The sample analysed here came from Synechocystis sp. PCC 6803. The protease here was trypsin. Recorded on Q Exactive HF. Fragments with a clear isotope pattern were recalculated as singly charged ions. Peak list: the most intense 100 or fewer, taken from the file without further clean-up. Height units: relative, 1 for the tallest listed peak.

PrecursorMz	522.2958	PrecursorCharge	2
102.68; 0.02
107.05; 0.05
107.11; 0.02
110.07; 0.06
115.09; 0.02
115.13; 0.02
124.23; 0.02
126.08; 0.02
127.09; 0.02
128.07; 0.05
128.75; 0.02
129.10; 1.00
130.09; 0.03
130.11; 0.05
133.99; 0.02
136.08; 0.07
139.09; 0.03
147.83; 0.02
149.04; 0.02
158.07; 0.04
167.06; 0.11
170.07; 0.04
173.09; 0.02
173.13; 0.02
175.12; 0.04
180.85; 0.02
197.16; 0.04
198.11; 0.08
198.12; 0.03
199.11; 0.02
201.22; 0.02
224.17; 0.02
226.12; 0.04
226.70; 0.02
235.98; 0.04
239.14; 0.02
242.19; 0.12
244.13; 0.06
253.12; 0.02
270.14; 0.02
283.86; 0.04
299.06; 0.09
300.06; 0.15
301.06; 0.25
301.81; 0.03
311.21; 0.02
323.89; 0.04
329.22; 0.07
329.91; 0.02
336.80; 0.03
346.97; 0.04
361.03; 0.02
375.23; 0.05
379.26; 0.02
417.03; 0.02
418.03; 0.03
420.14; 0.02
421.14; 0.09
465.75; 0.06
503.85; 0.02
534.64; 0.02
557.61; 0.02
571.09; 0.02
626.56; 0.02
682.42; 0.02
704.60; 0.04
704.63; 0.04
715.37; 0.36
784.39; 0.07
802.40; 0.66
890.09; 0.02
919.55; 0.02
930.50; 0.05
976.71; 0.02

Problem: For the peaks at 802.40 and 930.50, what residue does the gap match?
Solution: The interval measures 128.10 and matches lysine (K), residue mass 128.09.

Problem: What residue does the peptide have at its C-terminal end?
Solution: It is arginine (R).

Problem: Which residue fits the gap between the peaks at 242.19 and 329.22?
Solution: A residue mass of 87.03, that of serine (S), matches the observed gap of 87.03.

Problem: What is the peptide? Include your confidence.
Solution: IKSPQDSIR
Conf.: 99%

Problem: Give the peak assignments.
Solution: y1 at 175.12 | b2-H2O at 224.17 | b2 at 242.19 | b3-H2O at 311.21 | b3 at 329.22 | y3 at 375.23 | y8++ at 465.75 | y6 at 715.37 | y7-H2O at 784.39 | y7 at 802.40 | y8 at 930.50

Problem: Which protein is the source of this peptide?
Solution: Slr1102 protein (slr1102, P72746), residues 519 to 527.

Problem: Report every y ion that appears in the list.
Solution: y1, y3, y6, y7 and y8.

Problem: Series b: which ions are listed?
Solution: b2 and b3.